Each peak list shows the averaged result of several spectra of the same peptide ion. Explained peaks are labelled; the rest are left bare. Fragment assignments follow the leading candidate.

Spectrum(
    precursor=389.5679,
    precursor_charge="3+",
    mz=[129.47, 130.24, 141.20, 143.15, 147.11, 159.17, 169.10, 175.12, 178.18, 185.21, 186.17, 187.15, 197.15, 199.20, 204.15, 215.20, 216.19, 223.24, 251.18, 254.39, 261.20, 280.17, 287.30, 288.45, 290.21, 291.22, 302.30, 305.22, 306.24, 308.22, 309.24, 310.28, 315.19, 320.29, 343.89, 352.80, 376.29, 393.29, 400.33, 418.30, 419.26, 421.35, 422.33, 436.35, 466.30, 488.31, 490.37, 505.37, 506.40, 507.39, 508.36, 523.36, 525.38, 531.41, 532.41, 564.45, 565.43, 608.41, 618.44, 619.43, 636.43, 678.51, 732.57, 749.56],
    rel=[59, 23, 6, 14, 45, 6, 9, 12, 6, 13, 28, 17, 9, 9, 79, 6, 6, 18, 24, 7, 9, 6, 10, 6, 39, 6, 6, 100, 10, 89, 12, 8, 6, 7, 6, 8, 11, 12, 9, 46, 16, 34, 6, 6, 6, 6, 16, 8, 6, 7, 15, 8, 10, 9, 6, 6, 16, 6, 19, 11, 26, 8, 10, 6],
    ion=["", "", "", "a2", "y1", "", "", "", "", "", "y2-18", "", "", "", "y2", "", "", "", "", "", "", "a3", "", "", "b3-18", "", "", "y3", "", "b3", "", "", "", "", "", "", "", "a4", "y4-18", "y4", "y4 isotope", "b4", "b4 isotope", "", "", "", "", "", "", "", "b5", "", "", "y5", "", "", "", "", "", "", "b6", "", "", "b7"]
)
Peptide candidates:
  GLHISQIITGK (0.99)
Modified residues: none | Bonds covered: 8 of 10

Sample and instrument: Species of origin: Zea mays. The spectra were recorded with HCD fragmentation. Fragments were measured at unit resolution, so match them within 0.5 m/z.